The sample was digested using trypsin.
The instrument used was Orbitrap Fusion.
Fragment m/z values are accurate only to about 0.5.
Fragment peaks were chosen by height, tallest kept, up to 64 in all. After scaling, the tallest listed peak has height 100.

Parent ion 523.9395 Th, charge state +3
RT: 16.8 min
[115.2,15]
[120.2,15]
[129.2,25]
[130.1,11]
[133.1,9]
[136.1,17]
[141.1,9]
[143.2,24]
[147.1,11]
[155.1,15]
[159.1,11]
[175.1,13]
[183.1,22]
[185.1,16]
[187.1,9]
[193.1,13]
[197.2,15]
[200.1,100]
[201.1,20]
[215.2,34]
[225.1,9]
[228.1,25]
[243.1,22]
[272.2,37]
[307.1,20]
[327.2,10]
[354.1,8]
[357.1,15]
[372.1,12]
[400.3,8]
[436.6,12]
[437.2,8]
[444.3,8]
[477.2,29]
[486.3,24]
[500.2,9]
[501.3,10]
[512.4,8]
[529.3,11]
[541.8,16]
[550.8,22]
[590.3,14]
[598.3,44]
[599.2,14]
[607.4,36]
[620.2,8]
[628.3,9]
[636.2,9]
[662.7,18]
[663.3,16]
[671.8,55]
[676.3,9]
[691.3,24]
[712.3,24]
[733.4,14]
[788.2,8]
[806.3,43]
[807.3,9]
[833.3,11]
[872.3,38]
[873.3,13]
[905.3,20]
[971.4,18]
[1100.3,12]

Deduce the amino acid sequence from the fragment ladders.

The precursor sits at m/z 523.9395 with charge 3+, so the neutral mass is 1568.797 Da.

y-ion ladder, read starting at the C-terminus, from H2O plus a proton (19.018):
y1 175.1: +156.1 = R
y2 272.2: +97.1 = P
y3 400.3: +128.1 = K/Q
y4 501.3: +101.0 = T
y5 598.3: +97.0 = P
y6 712.3: +114.0 = N
y7 872.3: +160.0 = C(+57.02)
y8 971.4: +99.1 = V
y9 1100.3: +128.9 = E
The last y ion falls 469.5 short of MH+, which corresponds to a stretch of undetermined residues

b series read N-terminus first; origin at a proton (1.007):
b2 228.1: +227.1 = a mass that would fit A + R, or K/Q + V, or L/I + N
b3 357.1: +129.0 = E

Given the precursor mass, the b ion at 357.1 and the y ion at 1100.3 break bonds that are 113.4 apart: L/I

Putting the steps together: [227.1]ELEVC[Carbamidomethyl]NPT(K/Q)PR. This is not a full sequence. L = Leu or Ile.

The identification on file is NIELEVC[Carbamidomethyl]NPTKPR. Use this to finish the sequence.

Gap 227.1 -> NI (227.127)
The whole peptide comes to 1568.798 Da, against 1568.797 measured.

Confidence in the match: 99%
Explained peaks: y1 = 175.1, a2 = 200.1, b2 = 228.1, y2 = 272.2, b3 = 357.1, y3 = 400.3, y7++ = 436.6, y8++ = 486.3, y4 = 501.3, y9++ = 550.8, y5 = 598.3, y10++ = 607.4, y11++ = 671.8, y6 = 712.3, y7 = 872.3, y7 M+1 = 873.3, y8 = 971.4, y9 = 1100.3